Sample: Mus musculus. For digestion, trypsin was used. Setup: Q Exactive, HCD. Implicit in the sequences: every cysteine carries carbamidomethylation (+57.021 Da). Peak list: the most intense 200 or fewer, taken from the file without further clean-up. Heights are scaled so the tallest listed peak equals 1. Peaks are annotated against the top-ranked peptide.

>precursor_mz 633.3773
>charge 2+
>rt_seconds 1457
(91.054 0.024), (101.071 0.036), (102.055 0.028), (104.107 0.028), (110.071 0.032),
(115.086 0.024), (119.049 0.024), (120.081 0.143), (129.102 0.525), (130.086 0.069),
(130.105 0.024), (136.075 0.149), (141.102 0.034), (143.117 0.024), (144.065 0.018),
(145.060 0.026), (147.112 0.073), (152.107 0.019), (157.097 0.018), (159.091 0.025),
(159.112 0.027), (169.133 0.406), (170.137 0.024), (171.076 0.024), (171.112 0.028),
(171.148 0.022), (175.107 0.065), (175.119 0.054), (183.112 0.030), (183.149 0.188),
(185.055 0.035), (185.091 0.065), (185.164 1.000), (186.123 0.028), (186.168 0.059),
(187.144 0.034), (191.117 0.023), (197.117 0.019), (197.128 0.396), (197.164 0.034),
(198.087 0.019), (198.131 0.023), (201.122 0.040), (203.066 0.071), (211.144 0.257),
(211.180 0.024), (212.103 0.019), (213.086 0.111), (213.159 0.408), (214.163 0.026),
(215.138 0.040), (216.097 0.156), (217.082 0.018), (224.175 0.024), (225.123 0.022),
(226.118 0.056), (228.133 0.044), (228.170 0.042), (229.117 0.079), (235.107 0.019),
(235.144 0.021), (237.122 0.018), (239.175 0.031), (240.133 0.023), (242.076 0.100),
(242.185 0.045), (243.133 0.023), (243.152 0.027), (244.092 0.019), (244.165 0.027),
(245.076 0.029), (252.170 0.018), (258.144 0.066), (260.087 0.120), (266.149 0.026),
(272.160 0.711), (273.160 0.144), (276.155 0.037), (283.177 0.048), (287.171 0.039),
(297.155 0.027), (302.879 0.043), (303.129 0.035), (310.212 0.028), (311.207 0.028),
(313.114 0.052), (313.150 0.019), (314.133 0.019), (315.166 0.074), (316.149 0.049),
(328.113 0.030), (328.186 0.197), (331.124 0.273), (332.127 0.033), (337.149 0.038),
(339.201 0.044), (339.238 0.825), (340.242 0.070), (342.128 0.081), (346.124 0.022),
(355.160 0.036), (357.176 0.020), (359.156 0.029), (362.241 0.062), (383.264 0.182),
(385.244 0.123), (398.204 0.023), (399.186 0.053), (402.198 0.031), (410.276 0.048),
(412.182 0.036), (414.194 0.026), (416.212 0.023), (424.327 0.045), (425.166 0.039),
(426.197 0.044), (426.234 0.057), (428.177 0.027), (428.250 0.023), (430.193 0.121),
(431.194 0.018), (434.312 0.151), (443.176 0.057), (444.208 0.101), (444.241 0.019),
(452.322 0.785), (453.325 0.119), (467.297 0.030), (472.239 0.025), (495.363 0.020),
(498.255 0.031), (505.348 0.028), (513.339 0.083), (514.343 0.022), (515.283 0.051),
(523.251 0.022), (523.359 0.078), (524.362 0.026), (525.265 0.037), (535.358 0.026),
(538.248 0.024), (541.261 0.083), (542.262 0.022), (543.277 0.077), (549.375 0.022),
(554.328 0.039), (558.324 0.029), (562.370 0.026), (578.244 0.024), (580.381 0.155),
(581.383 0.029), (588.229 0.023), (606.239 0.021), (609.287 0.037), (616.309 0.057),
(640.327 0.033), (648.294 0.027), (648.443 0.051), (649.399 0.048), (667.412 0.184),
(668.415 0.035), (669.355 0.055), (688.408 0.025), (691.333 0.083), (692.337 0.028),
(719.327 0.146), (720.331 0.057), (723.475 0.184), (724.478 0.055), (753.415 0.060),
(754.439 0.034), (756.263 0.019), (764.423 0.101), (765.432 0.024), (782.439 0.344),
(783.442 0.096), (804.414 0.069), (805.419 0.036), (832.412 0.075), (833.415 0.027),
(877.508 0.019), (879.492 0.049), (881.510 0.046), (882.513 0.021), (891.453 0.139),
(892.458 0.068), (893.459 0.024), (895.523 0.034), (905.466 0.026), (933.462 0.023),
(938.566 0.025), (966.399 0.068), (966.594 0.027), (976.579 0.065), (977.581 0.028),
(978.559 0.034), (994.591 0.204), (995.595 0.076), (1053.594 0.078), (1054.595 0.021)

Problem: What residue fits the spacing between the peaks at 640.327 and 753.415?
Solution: Observed 113.088, residue mass 113.084, matched to leucine or isoleucine (L/I).

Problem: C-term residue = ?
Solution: G = glycine.

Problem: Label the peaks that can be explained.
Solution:
y2-H2O 157.097
y2 175.107
a2 185.164
a2 13C 186.168
int SGA-H2O 198.087
b2 213.159
b2 13C 214.163
int SGA 216.097
int GAP 226.118
int DSG-H2O 242.076
int DSG 260.087
y3 272.160
int IPV 310.212
int SGAP 313.150
int LDS 316.149
b3 328.186
int DSGA 331.124
int DSGA 13C 332.127
int GAPI 339.201
int PIK 339.238
int PIK 13C 340.242
y7++ 362.241
y4 385.244
int APIK 410.276
a5 444.241
int PIKI 452.322
int PIKI 13C 453.325
b5 472.239
y5 513.339
y5 13C 514.343
a6 515.283
b6-H2O 525.265
b6 543.277
int PIKIP 549.375
b7 640.327
int PIKIPV 648.443
y7 723.475
y7 13C 724.478
b8 753.415
b9 881.510
b9 13C 882.513
y10 938.566
a10 966.594
b10-H2O 976.579
b10-H2O 13C 977.581
b10 994.591
b10 13C 995.595
y11 1053.594
y11 13C 1054.595

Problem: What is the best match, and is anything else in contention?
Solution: VLDSGAPIKIPVG
ID confidence: almost certain

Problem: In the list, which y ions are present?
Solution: y2, y3, y4, y5, y7, y10 and y11.

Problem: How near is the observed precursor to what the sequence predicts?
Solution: The calculated value is m/z 633.3768, and the resulting error is +0.8 ppm.